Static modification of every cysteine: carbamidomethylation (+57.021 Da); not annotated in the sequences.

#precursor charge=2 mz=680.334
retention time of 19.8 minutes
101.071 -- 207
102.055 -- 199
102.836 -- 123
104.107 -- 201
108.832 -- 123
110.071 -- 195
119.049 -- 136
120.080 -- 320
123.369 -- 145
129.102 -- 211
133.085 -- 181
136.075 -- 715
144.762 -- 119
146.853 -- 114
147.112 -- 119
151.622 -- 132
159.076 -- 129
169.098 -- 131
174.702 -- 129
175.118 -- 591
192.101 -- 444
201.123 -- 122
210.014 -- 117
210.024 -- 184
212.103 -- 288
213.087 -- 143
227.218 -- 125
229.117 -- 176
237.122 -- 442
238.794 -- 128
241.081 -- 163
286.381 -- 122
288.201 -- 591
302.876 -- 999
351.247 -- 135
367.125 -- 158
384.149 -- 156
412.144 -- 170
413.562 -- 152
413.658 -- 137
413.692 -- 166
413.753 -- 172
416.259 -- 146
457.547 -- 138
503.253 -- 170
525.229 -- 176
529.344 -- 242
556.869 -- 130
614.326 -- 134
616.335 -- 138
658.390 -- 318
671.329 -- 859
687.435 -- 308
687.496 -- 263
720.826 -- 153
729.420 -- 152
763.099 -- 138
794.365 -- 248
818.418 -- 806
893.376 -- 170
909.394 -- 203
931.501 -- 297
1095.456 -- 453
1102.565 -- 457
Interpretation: QEGNLCELQIR
Probability: 99%
Monoisotopic mass: 1358.6612 Da; Cleavages seen: 8 of 10; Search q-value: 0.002; Taxon: Mus musculus
Marked peaks: 175.118 y1 | 288.201 y2 | 416.259 y3 | 529.344 y4 | 658.390 y5 | 818.418 y6 | 931.501 y7 | 1102.565 y9 | 241.081 b2-NH3 | 412.144 b4-NH3 | 525.229 b5-NH3 | 101.071 a1 | 671.329 precursor-H2O++ | 102.055 imm(E)

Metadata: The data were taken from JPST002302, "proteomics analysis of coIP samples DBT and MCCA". The specimen is from Mus musculus. Sample details: treatment: anti-MCCA antibody pull-down. Enzyme used for proteolysis: trypsin. For these measurements the instrument was Q Exactive and fragmentation was done by HCD.